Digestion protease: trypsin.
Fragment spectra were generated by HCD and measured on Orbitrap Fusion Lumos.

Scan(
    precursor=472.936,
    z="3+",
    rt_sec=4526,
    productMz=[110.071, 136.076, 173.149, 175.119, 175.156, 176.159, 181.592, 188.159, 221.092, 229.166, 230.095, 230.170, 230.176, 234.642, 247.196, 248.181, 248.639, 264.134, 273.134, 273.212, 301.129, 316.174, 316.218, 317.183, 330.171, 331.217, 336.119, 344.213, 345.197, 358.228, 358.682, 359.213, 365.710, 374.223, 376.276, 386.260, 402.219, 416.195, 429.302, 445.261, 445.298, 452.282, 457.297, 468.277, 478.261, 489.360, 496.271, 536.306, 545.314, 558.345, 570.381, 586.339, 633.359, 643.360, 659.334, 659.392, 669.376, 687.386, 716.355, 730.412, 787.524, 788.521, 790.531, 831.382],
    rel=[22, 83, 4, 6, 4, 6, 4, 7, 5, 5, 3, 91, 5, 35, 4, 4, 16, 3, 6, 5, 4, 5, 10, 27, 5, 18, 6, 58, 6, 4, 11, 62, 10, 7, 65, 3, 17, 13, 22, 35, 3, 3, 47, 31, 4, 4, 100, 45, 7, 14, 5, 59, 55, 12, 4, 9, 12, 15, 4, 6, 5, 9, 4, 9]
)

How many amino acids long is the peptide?
The peptide is 8 residues long.

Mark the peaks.
| m/z | ion |
|---|---|
| 230.170 | intact tag |
| 316.218 | a1 |
| 317.183 | y3 2+ |
| 344.213 | b1 |
| 365.710 | y4 2+ |
| 376.276 | y1 |
| 429.302 | a2 |
| 457.297 | b2 |
| 536.306 | y2 |
| 558.345 | a3 |
| 586.339 | b3 |
| 633.359 | y3 |
| 659.392 | a4 |
| 669.376 | b4-H2O |
| 687.386 | b4 |
| 730.412 | y4 |

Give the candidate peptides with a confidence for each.
[+229.1629]-NLETPPC[+57.0215]K[+229.1629]
Est. probability: 0.99

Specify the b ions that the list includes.
b1, b2, b3 and b4.